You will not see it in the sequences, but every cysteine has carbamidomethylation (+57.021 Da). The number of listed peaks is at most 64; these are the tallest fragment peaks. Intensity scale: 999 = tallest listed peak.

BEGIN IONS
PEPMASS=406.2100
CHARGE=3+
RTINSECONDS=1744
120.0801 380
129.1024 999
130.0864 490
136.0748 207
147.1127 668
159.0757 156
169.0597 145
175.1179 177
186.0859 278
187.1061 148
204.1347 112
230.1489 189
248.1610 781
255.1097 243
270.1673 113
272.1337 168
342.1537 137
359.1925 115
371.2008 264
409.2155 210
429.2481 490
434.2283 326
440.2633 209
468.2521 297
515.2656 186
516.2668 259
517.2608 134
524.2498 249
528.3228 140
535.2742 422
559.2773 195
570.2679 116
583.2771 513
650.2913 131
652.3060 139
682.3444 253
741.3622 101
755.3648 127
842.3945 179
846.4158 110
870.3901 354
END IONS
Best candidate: VDRPVDTGETK
Est. probability: 0.99
Modifications: none
Calculated mass: 1215.6095 Da
Bonds covered: 8 of 10
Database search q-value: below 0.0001
Source protein: Titin (Ttn, A0A8I5ZUN3)
Neutral mass: 1215.608 Da
Residues whose order the peaks leave open: D2-R3, G8-E9
Peak labels:
m/z 129.10: y(1)-H2O+
m/z 130.09: y(1)-NH3+
m/z 147.11: y(1)+
m/z 159.08: int(TG)
m/z 187.11: a(2)+
m/z 230.15: y(2)-H2O+
m/z 248.16: y(2)+
m/z 272.13: int(DR)
m/z 359.19: y(3)-H2O+
m/z 371.20: b(3)+
m/z 434.23: y(4)+
m/z 440.26: a(4)+
m/z 468.25: b(4)+
m/z 517.26: y(5)-H2O+
m/z 535.27: y(5)+
m/z 559.28: y(10)++
m/z 650.29: y(6)+
m/z 682.34: b(6)+
m/z 846.42: y(8)+

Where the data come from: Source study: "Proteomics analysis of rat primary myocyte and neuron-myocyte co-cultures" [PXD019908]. In terms of species, the sample is from Rattus norvegicus. Proteins were digested with trypsin. Acquisition instrument: Q Exactive.